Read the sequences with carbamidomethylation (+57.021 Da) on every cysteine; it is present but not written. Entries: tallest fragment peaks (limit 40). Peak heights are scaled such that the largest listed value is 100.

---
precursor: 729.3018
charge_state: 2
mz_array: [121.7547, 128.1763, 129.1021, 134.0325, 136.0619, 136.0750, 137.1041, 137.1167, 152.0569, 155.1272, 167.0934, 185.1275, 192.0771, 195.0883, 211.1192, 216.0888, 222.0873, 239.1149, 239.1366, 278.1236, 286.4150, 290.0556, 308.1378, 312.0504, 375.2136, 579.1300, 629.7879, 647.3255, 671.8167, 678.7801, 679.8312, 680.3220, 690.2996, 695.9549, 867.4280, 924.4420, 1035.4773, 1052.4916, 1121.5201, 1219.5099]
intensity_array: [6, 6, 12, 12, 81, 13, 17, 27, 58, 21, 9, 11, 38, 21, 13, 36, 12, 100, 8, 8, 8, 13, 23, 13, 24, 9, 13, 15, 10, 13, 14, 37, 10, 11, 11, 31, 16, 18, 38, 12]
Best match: THS[Phospho]QGGYGSQGYK[Label:13C(6)15N(2)], 99%
Molecular formula: C52[13C]6H85N16[15N]2O24P
Precursor error: +1.8 ppm
Share of listed intensity explained: 49%
Species: Homo sapiens
Observed mass: 1456.589 Da
Annotation:
155.1272: y1+
375.2136: y3+
647.3255: y6+
924.4420: y9+
1052.4916: y10+
1219.5099: y11+
678.7801: y12++
239.1149: b2+
137.1167: y1-H2O+
1035.4773: y10-NH3+
1121.5201: y11-H3PO4+
629.7879: y12-H3PO4++
308.1378: b3-H3PO4+
211.1192: a2+
680.3220: parent-H3PO4++
136.0750: Y immonium

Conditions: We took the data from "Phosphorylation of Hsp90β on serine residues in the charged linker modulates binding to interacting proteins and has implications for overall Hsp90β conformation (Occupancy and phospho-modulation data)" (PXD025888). Species of origin: Homo sapiens. The experiment used Orbitrap Fusion as its mass spectrometer.